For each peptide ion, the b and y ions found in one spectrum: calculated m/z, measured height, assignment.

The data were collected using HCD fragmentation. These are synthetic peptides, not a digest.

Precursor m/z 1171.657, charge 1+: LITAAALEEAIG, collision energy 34
189.123;13 "y2" | 227.175;168 "b2" | 328.223;167 "b3" | 399.260;201 "b4" | 470.297;489 "b5"
541.334;999 "b6" | 654.419;230 "b7" | 783.461;159 "b8" | 912.504;108 "b9" | 983.541;38 "b10"

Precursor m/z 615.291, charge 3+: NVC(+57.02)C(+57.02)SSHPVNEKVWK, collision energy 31
147.113;86 "y1" | 214.119;208 "b2" | 333.192;311 "y2" | 374.149;46 "b3" | 402.224;7 "y6^2"
432.261;80 "y3" | 500.285;110 "y8^2" | 560.355;48 "y4" | 568.814;27 "y9^2" | 612.330;39 "y10^2"
655.846;93 "y11^2" | 689.398;10 "y5" | 735.862;251 "y12^2" | 803.441;79 "y6" | 815.877;999 "y13^2"
865.411;51 "y14^2" | 902.509;23 "y7" | 942.356;10 "b8" | 999.562;307 "y8" | 1136.621;23 "y9"
1223.653;9 "y10" | 1310.685;23 "y11"

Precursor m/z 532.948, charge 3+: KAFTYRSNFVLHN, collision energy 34
133.061;348 "y1" | 200.139;128 "b2" | 270.120;999 "y2" | 347.208;31 "b3" | 383.204;275 "y3"
384.214;55 "b6^2" | 482.272;70 "y4" | 484.751;41 "b8^2" | 558.285;315 "b9^2" | 575.294;86 "y9^2"
607.819;369 "b10^2" | 625.817;235 "y10^2" | 629.341;47 "y5" | 664.362;236 "b11^2" | 699.352;571 "y11^2"
734.870;840 "y12^2" | 1115.563;39 "b9" | 1214.632;78 "b10" | 1327.716;32 "b11"

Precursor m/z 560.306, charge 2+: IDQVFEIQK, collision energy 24
147.113;133 "y1" | 229.118;381 "b2" | 275.171;113 "y2" | 332.687;45 "y5^2" | 357.177;565 "b3"
382.221;4 "y6^2" | 388.255;135 "y3" | 446.250;260 "y7^2" | 456.245;167 "b4" | 503.764;53 "y8^2"
517.298;206 "y4" | 603.314;37 "b5" | 664.366;999 "y5" | 732.356;63 "b6" | 763.435;589 "y6"
845.440;33 "b7" | 891.493;436 "y7" | 973.499;28 "b8" | 1006.520;588 "y8"

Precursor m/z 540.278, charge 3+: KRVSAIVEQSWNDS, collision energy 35
106.050;844 "y1" | 221.077;649 "y2" | 271.674;70 "b5^2" | 285.203;40 "b2" | 328.216;225 "b6^2"
335.120;126 "y3" | 377.750;261 "b7^2" | 442.272;242 "b8^2" | 471.304;85 "b4" | 506.301;355 "b9^2"
542.341;485 "b5" | 549.817;294 "b10^2" | 642.857;76 "b11^2" | 655.425;999 "b6" | 699.878;111 "b12^2"
754.493;570 "b7" | 757.392;111 "b13^2" | 883.536;467 "b8" | 1011.595;198 "b9" | 1098.627;160 "b10"

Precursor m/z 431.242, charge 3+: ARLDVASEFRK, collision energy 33
147.113;21 "y1" | 225.645;17 "y3^2" | 228.146;36 "b2" | 228.632;33 "b4^2" | 290.166;9 "y4^2"
303.214;21 "y2" | 333.682;80 "y5^2" | 341.230;25 "b3" | 369.201;25 "y6^2" | 450.282;248 "y3"
456.257;999 "b4" | 555.325;457 "b5" | 573.307;7 "b10^2" | 579.325;146 "y4" | 626.362;133 "b6"
666.357;437 "y5" | 713.394;26 "b7" | 737.394;134 "y6" | 842.437;7 "b8"

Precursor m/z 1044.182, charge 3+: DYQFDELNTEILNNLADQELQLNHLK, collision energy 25
147.113;78 "y1" | 260.197;85 "y2" | 279.098;437 "b2" | 407.156;919 "b3" | 511.299;138 "y4"
554.225;357 "b4" | 654.849;116 "y11^2" | 752.441;96 "y6" | 798.294;200 "b6" | 825.434;224 "y14^2"
881.976;218 "y15^2" | 911.378;149 "b7" | 938.518;245 "y16^2" | 994.568;100 "y8" | 1003.039;145 "y17^2"
1053.563;409 "y18^2" | 1110.585;705 "y19^2" | 1122.627;141 "y9" | 1167.127;731 "y20^2" | 1231.648;426 "y21^2"
1237.654;139 "y10" | 1289.161;905 "y22^2" | 1308.691;134 "y11" | 1362.696;999 "y23^2" | 1426.725;149 "y24^2"
1649.861;160 "y14"